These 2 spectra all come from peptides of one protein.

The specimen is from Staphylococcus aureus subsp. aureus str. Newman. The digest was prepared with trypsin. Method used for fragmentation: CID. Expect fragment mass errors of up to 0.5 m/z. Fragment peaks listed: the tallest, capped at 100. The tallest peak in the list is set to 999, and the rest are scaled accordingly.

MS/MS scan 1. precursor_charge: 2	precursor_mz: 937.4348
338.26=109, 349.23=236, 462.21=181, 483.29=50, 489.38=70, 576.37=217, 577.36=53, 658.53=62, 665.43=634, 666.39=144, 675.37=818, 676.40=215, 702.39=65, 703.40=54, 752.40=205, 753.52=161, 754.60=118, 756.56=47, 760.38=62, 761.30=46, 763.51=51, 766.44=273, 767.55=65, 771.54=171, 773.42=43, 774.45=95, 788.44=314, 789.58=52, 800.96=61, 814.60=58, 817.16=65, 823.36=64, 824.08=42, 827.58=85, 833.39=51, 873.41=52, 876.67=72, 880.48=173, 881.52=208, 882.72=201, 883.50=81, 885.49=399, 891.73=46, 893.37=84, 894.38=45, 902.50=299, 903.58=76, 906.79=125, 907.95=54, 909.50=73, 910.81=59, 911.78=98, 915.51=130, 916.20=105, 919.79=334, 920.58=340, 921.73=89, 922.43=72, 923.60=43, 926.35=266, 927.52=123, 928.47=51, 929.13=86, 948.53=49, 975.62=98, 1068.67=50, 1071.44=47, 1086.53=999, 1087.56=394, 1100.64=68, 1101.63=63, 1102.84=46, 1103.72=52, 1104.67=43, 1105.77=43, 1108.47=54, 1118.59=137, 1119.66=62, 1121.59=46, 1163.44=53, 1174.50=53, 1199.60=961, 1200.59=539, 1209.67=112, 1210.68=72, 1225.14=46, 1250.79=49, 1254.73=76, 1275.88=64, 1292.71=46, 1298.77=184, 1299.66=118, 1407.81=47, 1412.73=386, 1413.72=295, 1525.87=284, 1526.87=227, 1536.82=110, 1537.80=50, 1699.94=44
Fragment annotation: 338.26 (y2) | 349.23 (b2) | 462.21 (b3) | 576.37 (b4) | 577.36 (b4 M+1) | 658.53 (b5-17) | 665.43 (y5) | 666.39 (y5 M+1) | 675.37 (b5) | 676.40 (b5 M+1) | 763.51 (y12(2+)) | 766.44 (y6) | 767.55 (y6 M+1) | 771.54 (b6-17) | 788.44 (b6) | 789.58 (b6 M+1) | 827.58 (y13(2+)) | 909.50 (y7-17) | 920.58 (a7) | 926.35 (y7) | 927.52 (y7 M+1) | 948.53 (b7) | 1086.53 (y8) | 1087.56 (y8 M+1) | 1108.47 (b8) | 1199.60 (y9) | 1200.59 (y9 M+1) | 1209.67 (b9) | 1210.68 (b9 M+1) | 1298.77 (y10) | 1299.66 (y10 M+1) | 1407.81 (b11) | 1412.73 (y11) | 1413.72 (y11 M+1) | 1525.87 (y12) | 1526.87 (y12 M+1) | 1536.82 (b12) | 1537.80 (b12 M+1) | 1699.94 (b13)
Best hit: (cam)-YQINVLC(cam)C(cam)TPTEYR [fairly confident, 85%]

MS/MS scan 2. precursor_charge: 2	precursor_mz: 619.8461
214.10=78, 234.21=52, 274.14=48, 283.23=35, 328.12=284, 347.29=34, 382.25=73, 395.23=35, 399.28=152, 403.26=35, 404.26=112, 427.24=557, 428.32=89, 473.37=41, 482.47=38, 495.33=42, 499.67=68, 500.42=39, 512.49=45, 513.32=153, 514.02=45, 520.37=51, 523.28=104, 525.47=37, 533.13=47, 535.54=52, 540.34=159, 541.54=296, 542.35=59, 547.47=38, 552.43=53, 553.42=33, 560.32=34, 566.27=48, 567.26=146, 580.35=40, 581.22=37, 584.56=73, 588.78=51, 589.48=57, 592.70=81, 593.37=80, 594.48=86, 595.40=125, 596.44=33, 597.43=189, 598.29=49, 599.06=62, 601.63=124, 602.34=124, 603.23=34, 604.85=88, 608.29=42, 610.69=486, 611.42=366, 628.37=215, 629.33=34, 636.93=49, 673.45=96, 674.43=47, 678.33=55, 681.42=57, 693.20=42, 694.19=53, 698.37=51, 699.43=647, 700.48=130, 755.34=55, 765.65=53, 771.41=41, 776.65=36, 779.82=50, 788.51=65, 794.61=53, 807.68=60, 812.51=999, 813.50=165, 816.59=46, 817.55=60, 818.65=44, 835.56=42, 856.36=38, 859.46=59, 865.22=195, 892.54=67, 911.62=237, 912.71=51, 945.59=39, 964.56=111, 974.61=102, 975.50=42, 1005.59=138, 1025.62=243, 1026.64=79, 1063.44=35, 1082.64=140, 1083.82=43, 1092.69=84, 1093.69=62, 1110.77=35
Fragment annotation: 214.10 (b2) | 234.21 (y2) | 328.12 (b3) | 347.29 (y3) | 399.28 (a4) | 404.26 (y4) | 427.24 (b4) | 428.32 (b4 M+1) | 513.32 (y10(2+)) | 523.28 (b5-17) | 540.34 (b5) | 593.37 (b6-18) | 610.69 (precursor-18(2+)) | 628.37 (y6) | 629.33 (y6 M+1) | 698.37 (b7) | 699.43 (y7) | 700.48 (y7 M+1) | 812.51 (y8) | 813.50 (y8 M+1) | 817.55 (b8-18) | 835.56 (b8) | 892.54 (b9) | 911.62 (y9) | 912.71 (y9 M+1) | 1005.59 (b10) | 1025.62 (y10) | 1026.64 (y10 M+1) | 1082.64 (y11) | 1083.82 (y11 M+1) | 1092.69 (b11) | 1093.69 (b11 M+1)
Best hit: (cam)-VGNVLASHGLSK [fairly confident, 90%]

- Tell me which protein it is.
  Putative long chain fatty acid-CoA ligase VraA (NWMN_2506, A0A0H3KAL4).

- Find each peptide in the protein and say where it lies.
  VGNVLASHGLSK (61-72), YQINVLCCTPTEYR (267-280).

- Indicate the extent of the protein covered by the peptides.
  Covered residues: 26/539 (5%).